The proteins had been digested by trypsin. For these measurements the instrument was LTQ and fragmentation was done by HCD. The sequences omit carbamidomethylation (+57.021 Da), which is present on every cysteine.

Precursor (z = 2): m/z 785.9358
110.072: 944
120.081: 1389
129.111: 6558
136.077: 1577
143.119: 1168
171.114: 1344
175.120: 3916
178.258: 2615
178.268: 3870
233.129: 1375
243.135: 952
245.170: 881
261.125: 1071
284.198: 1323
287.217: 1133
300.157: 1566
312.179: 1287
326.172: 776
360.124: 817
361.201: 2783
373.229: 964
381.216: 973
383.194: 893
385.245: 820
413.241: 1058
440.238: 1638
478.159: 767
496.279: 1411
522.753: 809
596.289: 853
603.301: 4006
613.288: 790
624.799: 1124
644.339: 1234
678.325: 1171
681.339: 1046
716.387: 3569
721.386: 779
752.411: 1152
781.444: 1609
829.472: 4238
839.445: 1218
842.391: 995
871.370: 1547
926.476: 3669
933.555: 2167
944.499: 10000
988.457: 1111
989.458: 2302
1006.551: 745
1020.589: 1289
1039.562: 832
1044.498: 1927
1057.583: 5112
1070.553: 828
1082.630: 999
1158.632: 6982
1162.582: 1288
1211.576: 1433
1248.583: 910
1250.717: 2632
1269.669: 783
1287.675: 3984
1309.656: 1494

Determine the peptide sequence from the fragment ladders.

Precursor record: m/z 785.9358 | charge 2+ | neutral mass 1569.857 Da.

Stepping through the y ions from the C-terminus, beginning from water plus a proton (19.018):
y1 175.120: +156.102 = R
y2 312.179: +137.059 = H
y3 440.238: +128.059 = Q
y4 603.301: +163.063 = Y
y5 716.387: +113.086 = L/I
y6 829.472: +113.085 = L/I
y7 944.499: +115.027 = D
y8 1057.583: +113.084 = L/I
y9 1158.632: +101.049 = T
y10 1287.675: +129.043 = E
From the end of the y ladder to the whole peptide (MH+): 283.19 = a gap, not read here

Take a proton (1.007) as the start and read the b series from the N-terminus:
b2 171.114: +170.107 = tentatively A + V, or G + L/I, order unknown
b3 284.198: +113.084 = L/I
b4 413.241: +129.043 = E

From these steps alone: <170.107>LETLDLLYQHR. L stands for leucine or isoleucine, which have the same mass.

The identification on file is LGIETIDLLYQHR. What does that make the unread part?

LG accounts for the 170.107 gap (calc. 170.106).
Whole peptide: calculated 1569.851 Da, measured 1569.857.

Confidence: confident, 99%
Explained peaks: 110.072 [imm(H)], 136.077 [imm(Y)], 143.119 [a2], 171.114 [b2], 175.120 [y1], 243.135 [int(IE)], 284.198 [b3], 300.157 [int(GIE)], 312.179 [y2], 385.245 [a4], 413.241 [b4], 440.238 [y3], 496.279 [b5-H2O], 603.301 [y4], 644.339 [y10(2+)], 716.387 [y5], 829.472 [y6], 944.499 [y7], 1057.583 [y8], 1158.632 [y9], 1269.669 [y10-H2O], 1287.675 [y10]